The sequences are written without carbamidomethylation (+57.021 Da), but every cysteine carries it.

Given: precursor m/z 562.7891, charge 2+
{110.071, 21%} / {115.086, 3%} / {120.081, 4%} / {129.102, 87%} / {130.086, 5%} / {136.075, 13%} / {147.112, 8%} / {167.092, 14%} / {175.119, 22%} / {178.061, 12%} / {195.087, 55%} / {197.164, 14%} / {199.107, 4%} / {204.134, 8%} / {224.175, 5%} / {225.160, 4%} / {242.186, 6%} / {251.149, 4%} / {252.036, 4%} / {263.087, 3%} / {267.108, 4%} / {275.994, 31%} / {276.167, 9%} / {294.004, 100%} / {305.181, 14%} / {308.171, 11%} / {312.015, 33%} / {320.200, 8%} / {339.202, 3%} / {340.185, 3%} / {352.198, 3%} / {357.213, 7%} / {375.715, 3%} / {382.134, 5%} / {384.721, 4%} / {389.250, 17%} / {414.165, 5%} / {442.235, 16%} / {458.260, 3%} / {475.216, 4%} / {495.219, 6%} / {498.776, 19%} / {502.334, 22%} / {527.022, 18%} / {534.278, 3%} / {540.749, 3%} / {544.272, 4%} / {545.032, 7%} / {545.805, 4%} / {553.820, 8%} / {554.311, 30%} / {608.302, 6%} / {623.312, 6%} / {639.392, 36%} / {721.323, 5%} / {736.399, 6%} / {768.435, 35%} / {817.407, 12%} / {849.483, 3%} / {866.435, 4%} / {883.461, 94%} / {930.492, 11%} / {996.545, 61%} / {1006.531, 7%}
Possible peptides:
- GHISYYVTGK, 99%
Modified residues: none
Error: -2.3 ppm
Bonds covered: 7 of 9
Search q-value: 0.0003
Measured neutral mass: 1123.564 Da
Peaks accounted for: 129.102: y1-H2O, 195.087: b2, 110.071: immonium H, 305.181: y3, 167.092: a2, 136.075: immonium Y, 817.407: y7, 308.171: b3, 930.492: y8, 147.112: y1, 204.134: y2, 130.086: y1-NH3, 721.323: b6, 534.278: y9^2

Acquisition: The sample: organism: Brassica napus; material: rapeseed protein isolate; extract: alkaline extraction, acid precipitation, soluble at pH 7.2, ultrafiltration 3 kDa. Proteins were proteolysed with trypsin. Fragment spectra were generated by HCD and measured on Orbitrap Exploris 480.